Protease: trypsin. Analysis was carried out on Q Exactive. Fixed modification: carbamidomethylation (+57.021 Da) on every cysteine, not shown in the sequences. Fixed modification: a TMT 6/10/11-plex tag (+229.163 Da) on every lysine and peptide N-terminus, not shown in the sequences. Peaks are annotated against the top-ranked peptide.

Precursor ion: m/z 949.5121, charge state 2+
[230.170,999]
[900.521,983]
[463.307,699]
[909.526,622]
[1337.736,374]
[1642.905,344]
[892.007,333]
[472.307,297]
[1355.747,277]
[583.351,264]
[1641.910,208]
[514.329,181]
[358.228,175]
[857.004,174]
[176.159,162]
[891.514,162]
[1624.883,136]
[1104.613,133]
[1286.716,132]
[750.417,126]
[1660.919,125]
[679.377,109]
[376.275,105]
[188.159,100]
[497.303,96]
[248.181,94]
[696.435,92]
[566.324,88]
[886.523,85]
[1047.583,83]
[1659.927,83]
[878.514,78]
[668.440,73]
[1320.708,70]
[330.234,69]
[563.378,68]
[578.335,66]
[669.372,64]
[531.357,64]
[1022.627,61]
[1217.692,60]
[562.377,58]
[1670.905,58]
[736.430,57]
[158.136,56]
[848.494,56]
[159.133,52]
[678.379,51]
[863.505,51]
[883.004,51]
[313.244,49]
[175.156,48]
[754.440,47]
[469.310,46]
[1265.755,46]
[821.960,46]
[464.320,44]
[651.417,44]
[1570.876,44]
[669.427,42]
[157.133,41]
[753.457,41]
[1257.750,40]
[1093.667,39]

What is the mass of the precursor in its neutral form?
1897.010 Da, i.e. (m/z − 1.00728) × 2.

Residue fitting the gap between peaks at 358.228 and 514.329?
It works out to 156.101, which fits arginine (R) (residue mass 156.101).

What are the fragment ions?
463.307 is y_2; 578.335 is y_3; 679.377 is y_4; 750.417 is y_5; 863.505 is y_6; 1047.583 is y_8; 1104.613 is y_9; 1217.692 is y_10; 358.228 is b_1; 514.329 is b_2; 1286.716 is y_11-H3PO4; 497.303 is b_2-NH3; 583.351 is b_3-H3PO4; 696.435 is b_4-H3PO4; 753.457 is b_5-H3PO4; 1337.736 is b_11-H3PO4; 669.372 is b_11-H3PO4 2+; 330.234 is a_1; 900.521 is precursor-H3PO4 2+; 230.170 is whole tag

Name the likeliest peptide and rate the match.
  QRS[Phospho]LGPSLATDKS | 99%

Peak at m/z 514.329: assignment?
The ion observed at m/z 514.329 is b_2. It represents the first 2 residues (QR), charge 1+.

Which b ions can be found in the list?
b1 and b2.

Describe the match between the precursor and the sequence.
Compared with the calculated m/z (949.5111), the error amounts to +1.1 ppm.

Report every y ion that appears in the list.
y2, y3, y4, y5, y6, y8, y9 and y10.